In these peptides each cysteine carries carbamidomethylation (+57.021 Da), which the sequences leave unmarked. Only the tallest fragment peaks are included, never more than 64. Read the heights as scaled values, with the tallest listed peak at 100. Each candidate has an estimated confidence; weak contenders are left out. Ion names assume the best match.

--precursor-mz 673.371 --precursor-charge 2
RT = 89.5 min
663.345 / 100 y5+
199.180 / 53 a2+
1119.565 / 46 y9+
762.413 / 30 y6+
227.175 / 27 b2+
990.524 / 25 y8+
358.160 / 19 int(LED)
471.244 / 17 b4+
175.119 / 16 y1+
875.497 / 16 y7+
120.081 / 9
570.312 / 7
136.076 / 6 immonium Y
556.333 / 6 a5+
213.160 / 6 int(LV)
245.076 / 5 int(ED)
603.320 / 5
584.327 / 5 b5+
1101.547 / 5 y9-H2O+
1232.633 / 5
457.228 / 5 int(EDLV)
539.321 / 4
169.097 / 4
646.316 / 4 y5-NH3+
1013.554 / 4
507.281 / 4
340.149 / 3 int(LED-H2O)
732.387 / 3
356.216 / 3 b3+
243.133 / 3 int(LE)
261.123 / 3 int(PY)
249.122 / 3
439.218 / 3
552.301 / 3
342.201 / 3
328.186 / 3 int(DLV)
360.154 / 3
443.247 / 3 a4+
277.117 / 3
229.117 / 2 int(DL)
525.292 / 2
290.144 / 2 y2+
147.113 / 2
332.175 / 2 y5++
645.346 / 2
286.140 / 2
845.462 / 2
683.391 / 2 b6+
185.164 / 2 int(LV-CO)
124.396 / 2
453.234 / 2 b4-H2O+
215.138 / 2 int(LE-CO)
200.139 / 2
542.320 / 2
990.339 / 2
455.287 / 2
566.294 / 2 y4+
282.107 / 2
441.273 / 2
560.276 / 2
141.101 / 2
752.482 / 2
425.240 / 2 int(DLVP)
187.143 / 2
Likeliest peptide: LLEDLVPYLDR
How sure: 99%
Modifications: none
Formula: C62H100N14O19
Matched intensity: 82%
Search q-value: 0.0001

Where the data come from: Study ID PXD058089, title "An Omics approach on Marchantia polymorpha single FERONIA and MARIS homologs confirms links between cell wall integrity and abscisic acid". The sample is from Marchantia polymorpha. Conditions of this sample: run type: fraction series; material: thallus with rhizoids; pooled conditions: Tak-1, Tak-2, Mpfer-1, Mpmri-1; extract: strong cation exchange fractionation; fraction: SCX fraction 7. Proteolytic enzyme: trypsin. These are HCD spectra acquired on Q Exactive Plus.